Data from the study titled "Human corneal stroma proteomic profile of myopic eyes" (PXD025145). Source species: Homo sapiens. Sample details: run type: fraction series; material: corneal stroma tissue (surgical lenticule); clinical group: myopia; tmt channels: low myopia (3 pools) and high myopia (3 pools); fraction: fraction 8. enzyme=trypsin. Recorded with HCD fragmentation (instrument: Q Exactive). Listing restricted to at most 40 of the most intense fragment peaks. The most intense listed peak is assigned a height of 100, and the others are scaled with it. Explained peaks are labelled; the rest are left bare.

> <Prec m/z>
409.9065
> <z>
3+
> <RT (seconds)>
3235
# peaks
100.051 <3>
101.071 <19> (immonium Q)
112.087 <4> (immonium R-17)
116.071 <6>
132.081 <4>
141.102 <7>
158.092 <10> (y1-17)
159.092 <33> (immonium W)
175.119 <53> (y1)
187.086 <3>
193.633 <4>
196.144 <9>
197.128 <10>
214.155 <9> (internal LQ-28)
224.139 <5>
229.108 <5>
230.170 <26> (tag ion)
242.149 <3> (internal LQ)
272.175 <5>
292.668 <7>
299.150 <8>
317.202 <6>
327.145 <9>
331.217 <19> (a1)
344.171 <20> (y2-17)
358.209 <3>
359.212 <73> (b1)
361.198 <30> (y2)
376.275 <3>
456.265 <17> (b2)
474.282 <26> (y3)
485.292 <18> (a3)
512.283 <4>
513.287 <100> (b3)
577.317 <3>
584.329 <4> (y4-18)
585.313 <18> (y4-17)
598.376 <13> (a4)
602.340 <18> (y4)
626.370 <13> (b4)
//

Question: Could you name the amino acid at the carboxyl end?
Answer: Arginine, R.

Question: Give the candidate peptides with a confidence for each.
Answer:
1) [+229.1629]-EPGLQIWR: 99%

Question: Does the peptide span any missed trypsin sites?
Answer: The peptide contains none.

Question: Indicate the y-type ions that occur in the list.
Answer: y1, y2, y3 and y4.

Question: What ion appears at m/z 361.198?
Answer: m/z 361.198 is due to y2, that is, the last 2 residues (WR), charge 1+.